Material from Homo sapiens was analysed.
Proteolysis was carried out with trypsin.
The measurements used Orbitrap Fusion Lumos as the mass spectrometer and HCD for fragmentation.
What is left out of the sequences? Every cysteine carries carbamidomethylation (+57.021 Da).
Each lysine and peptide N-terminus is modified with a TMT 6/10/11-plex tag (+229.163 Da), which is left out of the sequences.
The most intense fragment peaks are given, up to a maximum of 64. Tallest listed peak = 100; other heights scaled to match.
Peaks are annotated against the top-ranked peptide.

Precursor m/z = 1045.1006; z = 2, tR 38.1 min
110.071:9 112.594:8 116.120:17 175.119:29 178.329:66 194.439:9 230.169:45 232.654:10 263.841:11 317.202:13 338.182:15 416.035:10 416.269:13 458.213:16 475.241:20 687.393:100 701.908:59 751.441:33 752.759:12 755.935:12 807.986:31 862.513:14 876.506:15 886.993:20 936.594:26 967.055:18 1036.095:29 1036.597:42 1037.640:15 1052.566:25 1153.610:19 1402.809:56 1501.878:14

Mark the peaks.
* 175.119 = y1 +R
* 338.182 = y2 +Y
* 475.241 = y3 +H
* 687.393 = y5 +VI
* 1052.566 = y8 +HID
* 1153.610 = y9 +T
* 755.935 = y10++ +K
* 317.202 = b1 +S
* 416.269 = b2 +V
* 936.594 = b4 +YK
* 1037.640 = b5 +T
* 1402.809 = b8 +HID
* 701.908 = b8++
* 1501.878 = b9 +V
* 751.441 = b9++
* 807.986 = b10++ +I
* 876.506 = b11++ +H
* 458.213 = y3-NH3
* 1036.095 = prec-H2O++
* 1036.597 = prec-NH3++
* 110.071 = imm H
* 230.169 = intact tag

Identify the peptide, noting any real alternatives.
* SVYKTHIDVIHYR | 99%